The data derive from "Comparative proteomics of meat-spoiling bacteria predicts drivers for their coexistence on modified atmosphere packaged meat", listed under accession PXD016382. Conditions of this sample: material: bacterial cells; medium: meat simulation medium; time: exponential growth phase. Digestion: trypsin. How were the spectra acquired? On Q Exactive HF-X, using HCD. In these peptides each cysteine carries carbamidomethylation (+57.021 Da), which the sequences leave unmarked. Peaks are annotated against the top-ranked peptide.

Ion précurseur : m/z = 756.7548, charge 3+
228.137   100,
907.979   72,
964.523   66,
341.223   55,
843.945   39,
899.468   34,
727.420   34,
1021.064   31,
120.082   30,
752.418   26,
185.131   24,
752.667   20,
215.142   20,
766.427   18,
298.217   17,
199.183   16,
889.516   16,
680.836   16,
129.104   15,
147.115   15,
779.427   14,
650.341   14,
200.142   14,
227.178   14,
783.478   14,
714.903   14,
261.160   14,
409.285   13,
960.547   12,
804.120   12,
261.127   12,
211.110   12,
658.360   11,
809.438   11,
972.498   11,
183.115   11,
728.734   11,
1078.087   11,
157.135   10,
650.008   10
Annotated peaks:
mz,ion
147.12,y1 +K
658.36,y11 2+
714.90,y12 2+ +L
779.43,y13 2+ +E
843.95,y14 2+ +E
907.98,y15 2+ +Q
964.52,y16 2+ +L
1021.06,y17 2+ +L
1078.09,y18 2+ +N
228.14,b2 +LN
341.22,b3 +L
129.10,y1-H2O
899.47,y15-NH3 2+
211.11,b2-NH3
200.14,a2
199.18,LL-CO internal
227.18,LL internal
Rank 1: LNLLQEELSELREQANQLK 0.99
Molecular formula: C97H166N28O34
Calculated monoisotopic mass: 2267.2121 Da
Precursor mass error: +13.4 ppm
Backbone bonds with an ion: 9 of 18
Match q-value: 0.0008
Protein: Chaperone protein ClpB (clpB, A0AAW9JUB3)
Location: 443-461
Organism: Carnobacterium maltaromaticum
Order not fixed by the main ion series: S9-L18